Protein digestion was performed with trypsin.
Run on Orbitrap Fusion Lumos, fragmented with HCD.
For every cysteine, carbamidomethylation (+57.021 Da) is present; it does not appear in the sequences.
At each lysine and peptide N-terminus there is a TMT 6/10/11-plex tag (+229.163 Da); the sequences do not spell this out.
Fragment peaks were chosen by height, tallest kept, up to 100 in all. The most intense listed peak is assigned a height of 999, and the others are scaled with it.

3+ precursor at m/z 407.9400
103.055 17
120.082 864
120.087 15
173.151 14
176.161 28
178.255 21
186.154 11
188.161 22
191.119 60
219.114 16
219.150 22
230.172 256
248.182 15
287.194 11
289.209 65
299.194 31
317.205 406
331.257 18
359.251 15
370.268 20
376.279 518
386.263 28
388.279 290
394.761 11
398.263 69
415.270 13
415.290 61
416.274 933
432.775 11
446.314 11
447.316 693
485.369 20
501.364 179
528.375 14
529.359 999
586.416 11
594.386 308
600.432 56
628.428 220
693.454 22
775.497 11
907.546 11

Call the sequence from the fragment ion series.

At charge 3+, a precursor m/z of 407.9400 gives a neutral mass of 1220.798 Da.

The y ladder begins at 19.018 (water plus a proton) and is read from the C-terminus:
y1 376.279: +357.261 = K(+229.16)
y2 447.316: +71.037 = A
y3 594.386: +147.070 = F
y4 693.454: +99.068 = V
How far from the last y ion to MH+? 528.35 = a gap, not read here

b ladder, read from the N-terminal end, beginning with a proton (1.007):
b1 317.205: +316.198 = S with the terminal +229.16
b2 416.274: +99.069 = V
b3 529.359: +113.085 = L/I
b4 628.428: +99.069 = V
b5 775.497: +147.069 = F
Step from the last b ion to MH+ less water: 428.30 = a gap (could be A + K(+229.16), in either order)

So the match is SVLVFAK, and its mass works out to 1220.790 Da. Note that the steps do not separate L from I.

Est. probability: 99%
Fragment assignments:
376.279 → y1
447.316 → y2
594.386 → y3
693.454 → y4
317.205 → b1
416.274 → b2
529.359 → b3
628.428 → b4
775.497 → b5
359.251 → y1-NH3
398.263 → b2-H2O
289.209 → a1
388.279 → a2
501.364 → a3
600.432 → a4
191.119 → int(FA-CO)
219.114 → int(FA)
120.082 → imm(F)
230.172 → intact tag